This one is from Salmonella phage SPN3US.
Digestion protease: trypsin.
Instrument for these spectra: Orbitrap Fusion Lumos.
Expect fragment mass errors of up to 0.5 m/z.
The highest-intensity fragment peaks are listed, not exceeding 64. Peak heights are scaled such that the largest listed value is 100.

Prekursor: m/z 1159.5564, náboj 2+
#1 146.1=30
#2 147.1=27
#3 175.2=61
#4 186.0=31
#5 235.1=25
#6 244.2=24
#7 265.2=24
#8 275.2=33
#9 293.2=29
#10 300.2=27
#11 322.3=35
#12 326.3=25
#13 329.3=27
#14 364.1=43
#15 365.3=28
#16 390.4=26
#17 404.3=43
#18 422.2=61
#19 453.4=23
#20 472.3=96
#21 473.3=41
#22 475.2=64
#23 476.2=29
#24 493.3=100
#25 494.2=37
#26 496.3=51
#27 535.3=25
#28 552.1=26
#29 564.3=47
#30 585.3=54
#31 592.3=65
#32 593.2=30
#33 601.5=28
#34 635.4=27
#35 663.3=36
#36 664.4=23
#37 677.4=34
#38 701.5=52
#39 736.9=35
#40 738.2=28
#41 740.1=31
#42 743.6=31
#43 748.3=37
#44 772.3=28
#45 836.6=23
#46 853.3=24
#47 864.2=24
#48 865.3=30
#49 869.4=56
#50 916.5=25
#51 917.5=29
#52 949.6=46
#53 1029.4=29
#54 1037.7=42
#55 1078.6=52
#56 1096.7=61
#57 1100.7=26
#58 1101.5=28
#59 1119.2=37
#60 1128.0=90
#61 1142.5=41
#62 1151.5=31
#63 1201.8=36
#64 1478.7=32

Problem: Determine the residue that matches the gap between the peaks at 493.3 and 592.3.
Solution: Gap of 99.0 observed, consistent with residue mass 99.1 for valine (V).

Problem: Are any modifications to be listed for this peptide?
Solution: Yes, it carries oxidation on M10.

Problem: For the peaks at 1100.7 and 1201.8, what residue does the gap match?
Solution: The match is threonine (T): gap 101.1, residue mass 101.0.

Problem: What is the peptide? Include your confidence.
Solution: EYEAVAIGHM[Oxidation]TAGGTVNEPISR (near certain)

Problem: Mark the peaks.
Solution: y1 at 175.2, y2-H2O at 244.2, a2 at 265.2, b2-H2O at 275.2, b2 at 293.2, b3-H2O at 404.3, b3 at 422.2, y4 at 472.3, y4 13C at 473.3, b4-H2O at 475.2, b4 at 493.3, b4 13C at 494.2, a5 at 564.3, b5 at 592.3, b5 13C at 593.2, y5 or y12^2 at 601.5, a6 at 635.4, b6 at 663.3, y14^2 at 743.6, y17^2 at 864.2, y10 or b20^2 at 1029.4, y11 at 1100.7, y12 at 1201.8